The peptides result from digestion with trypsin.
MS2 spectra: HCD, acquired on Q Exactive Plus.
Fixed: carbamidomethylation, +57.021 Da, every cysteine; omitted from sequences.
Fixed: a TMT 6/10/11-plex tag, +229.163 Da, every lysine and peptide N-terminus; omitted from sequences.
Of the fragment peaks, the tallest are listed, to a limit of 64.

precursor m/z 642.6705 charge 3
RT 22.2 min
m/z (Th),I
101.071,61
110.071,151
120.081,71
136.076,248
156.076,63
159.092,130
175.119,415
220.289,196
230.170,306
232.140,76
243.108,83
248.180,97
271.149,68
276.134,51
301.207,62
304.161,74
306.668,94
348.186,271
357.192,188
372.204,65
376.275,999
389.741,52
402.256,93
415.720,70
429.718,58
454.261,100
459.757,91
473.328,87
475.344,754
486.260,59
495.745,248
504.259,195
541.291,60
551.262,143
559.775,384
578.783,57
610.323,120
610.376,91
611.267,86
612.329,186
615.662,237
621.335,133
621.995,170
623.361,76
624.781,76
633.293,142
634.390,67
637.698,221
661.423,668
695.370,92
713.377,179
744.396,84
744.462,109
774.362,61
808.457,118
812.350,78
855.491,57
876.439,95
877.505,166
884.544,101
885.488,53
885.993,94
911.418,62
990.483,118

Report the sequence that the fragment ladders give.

The precursor has m/z 642.6705 and charge 3+, which gives a neutral mass of 1924.990 Da.

y series, read from the C-terminus, starting from water plus a proton (19.018):
y1 376.275: +357.257 = K(+229.16)
y2 475.344: +99.069 = V
y3 661.423: +186.079 = W
y4 808.457: +147.034 = M(+15.99)
Remainder from the last y ion to MH+: 1117.54 = an unassigned stretch

b ladder as read from the N-terminus, with a proton (1.007) as the base:
b2 454.261: +453.254 = a gap (could be H + S, after taking off the terminal +229.16, in either order)
b3 541.291: +87.030 = S
b4 612.329: +71.038 = A
b5 713.377: +101.048 = T
b6 876.439: +163.062 = Y
b7 990.483: +114.044 = N

From b 990.483, y 808.457 and the neutral mass: 128.06 = Q

From these steps alone: [453.254]SATYNQM(+15.99)WVK.

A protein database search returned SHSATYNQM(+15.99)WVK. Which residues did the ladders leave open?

(+229.16)-SH weighs 453.254, for the gap of 453.254.
Peptide mass: 1924.987 Da (calculated).

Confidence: 99%
Matched peaks: 101.071 [immonium Q] | 110.071 [immonium H] | 136.076 [immonium Y] | 159.092 [immonium W] | 230.170 [tag ion] | 243.108 [int. NQ] | 271.149 [b3++] | 306.668 [b4++] | 348.186 [b5-H2O++] | 357.192 [b5++] | 376.275 [y1+] | 429.718 [b6-H2O++] | 454.261 [b2+] | 475.344 [y2+] | 495.745 [b7++] | 541.291 [b3+] | 551.262 [b8-NH3++] | 559.775 [b8++] | 612.329 [b4+] | 621.335 [precursor-CH4SO+++] | 624.781 [b9-NH3++] | 633.293 [b9++] | 661.423 [y3+] | 695.370 [b5-H2O+] | 713.377 [b5+] | 744.462 [y4-CH4SO+] | 808.457 [y4+] | 876.439 [b6+] | 990.483 [b7+]